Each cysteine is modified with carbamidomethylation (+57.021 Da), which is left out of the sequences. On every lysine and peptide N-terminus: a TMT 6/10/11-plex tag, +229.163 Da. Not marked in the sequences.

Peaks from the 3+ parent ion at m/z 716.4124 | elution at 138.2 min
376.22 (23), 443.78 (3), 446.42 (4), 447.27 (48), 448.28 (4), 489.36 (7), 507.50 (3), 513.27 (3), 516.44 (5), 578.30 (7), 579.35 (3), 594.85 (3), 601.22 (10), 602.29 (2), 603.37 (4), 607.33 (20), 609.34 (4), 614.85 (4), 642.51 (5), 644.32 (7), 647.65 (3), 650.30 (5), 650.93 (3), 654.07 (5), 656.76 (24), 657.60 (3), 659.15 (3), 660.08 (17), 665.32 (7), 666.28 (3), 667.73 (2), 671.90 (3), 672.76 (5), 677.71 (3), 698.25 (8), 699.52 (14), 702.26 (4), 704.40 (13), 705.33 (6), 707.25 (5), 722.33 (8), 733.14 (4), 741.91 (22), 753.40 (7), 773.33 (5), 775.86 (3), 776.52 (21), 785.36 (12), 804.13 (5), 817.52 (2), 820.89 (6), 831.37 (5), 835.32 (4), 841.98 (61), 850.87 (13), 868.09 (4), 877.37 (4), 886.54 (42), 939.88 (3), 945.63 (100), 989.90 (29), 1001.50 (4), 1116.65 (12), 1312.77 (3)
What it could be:
* SFPVLLDDPVLGSMAK - 0.99
Modifications: only the fixed ones | Calculated mass: 2146.2114 Da | Taxon: Mus musculus | Order not shown by the fragments: S1-L5, L6-D7
Fragment assignments: 376.22: y1+, 447.27: y2+, 448.28: y2+ isotope, 516.44: y8++, 578.30: y3+, 579.35: y3+ isotope, 607.33: b9++, 656.76: b10++, 665.32: y4+, 666.28: y4+ isotope, 704.40: b11-H2O++ or y5-H2O+, 722.33: y5+, 741.91: b12++, 773.33: b5+, 776.52: b13-H2O++, 817.52: y6-H2O+, 841.98: b14-H2O++, 850.87: b14++, 886.54: b6+ or b15++, 1001.50: b7+, 1116.65: b8+, 1312.77: b10+

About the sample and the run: The sample was taken from Mus musculus. Experimental condition: material: liver; strain: Collaborative Cross inbred strains (mixed); mixed: 10 Collaborative Cross mice of both sexes plus pooled reference channel. Digestion was done with trypsin. Mass spectrometer: Orbitrap Fusion Lumos. Fragmentation method: CID. Low-resolution MS/MS; allow 0.5 m/z on fragment masses.